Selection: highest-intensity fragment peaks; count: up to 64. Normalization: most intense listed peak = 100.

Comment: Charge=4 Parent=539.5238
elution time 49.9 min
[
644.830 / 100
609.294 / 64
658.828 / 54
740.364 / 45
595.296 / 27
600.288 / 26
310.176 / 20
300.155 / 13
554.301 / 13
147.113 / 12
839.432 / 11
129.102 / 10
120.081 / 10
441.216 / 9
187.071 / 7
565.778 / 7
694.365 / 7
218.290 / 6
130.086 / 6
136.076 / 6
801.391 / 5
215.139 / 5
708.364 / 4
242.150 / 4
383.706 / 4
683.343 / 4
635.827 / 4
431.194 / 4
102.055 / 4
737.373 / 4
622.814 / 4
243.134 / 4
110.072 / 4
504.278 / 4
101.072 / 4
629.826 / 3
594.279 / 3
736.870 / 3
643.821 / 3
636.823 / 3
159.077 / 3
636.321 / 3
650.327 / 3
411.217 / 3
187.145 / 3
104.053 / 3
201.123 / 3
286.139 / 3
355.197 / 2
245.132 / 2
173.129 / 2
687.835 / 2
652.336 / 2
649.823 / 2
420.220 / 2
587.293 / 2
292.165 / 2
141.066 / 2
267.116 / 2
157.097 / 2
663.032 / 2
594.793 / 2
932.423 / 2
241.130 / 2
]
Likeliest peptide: TRMQNQRGTGSVVGELMYK
Confidence in the match: almost certain
Other candidates: -
Modifications: none | Theoretical neutral mass: 2154.0674 Da | Precursor mass error: -0.6 ppm | Share of listed intensity explained: 63% | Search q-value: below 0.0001 | Protein match: Electrogenic aspartate/glutamate antiporter SLC25A12, mitochondrial (Slc25a12, Q8BH59) | Taxon: Mus musculus | Measured neutral mass: 2154.066 Da
Peak identities:
147.11	y1+
310.18	y2+
441.22	y3+
554.30	y4+
683.34	y5+
740.36	y6+
839.43	y7+
420.22	y7++
565.78	b10++
609.29	b11++
658.83	b12++
708.36	b13++
736.87	b14++
801.39	b15++
129.10	y1-H2O+
130.09	y1-NH3+
292.17	y2-H2O+
411.22	y7-H2O++
241.13	b2-NH3+
600.29	b11-H2O++
649.82	b12-H2O++
141.07	int GT-H2O
157.10	int VG
159.08	int GT
187.07	int GE
215.14	int EL-CO
243.13	int EL
245.13	int LM
286.14	int VGE
300.16	int GEL
431.19	int GELM
101.07	immonium Q
102.06	immonium E
104.05	immonium M
136.08	immonium Y
650.33	b12-H2O++ iso1
737.37	b14++ iso1

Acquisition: Material from Mus musculus was analysed. Sample details: strain: C57BL/10J; extract: SDS lysate, MED FASP LysC and trypsin digest. The protein sample was treated with trypsin for digestion. The instrument was Q Exactive HF, and the fragmentation method was HCD.